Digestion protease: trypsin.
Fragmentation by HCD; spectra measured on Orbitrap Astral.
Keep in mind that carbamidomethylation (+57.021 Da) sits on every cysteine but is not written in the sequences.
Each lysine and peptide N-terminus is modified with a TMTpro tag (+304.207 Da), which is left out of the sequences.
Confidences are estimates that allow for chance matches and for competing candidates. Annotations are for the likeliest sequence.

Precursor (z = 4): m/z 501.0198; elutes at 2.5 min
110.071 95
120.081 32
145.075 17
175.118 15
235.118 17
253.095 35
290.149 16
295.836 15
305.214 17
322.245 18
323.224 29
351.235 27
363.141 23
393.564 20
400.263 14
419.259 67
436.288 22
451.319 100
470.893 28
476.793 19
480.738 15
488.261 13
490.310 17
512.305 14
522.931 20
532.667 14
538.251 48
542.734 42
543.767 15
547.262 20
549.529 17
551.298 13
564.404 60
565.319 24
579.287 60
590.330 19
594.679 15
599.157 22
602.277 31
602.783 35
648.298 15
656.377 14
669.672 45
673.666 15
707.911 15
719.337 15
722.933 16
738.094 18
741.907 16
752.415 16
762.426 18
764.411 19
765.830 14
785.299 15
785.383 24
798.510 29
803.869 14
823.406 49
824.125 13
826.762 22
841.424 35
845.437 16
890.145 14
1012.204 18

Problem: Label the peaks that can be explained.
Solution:
| m/z | ion |
|---|---|
| 110.071 | immonium H |
| 120.081 | immonium F |
| 235.118 | internal PH |
| 253.095 | internal HD |
| 305.214 | intact tag |
| 351.235 | y3++ |
| 393.564 | y7+++ |
| 419.259 | b1+ |
| 451.319 | y1+ |
| 480.738 | b5++ |
| 512.305 | y6-H2O++ |
| 538.251 | b6++ |
| 551.298 | a2+ |
| 564.404 | y2+ |
| 579.287 | b2+ |
| 602.277 | b7++ |
| 602.783 | b7++ M+1 |
| 719.337 | b9++ |
| 798.510 | y4+ |
| 823.406 | b4+ |

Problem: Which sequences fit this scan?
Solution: NCPFHDQPHLK (near certain)

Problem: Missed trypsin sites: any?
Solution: None were missed.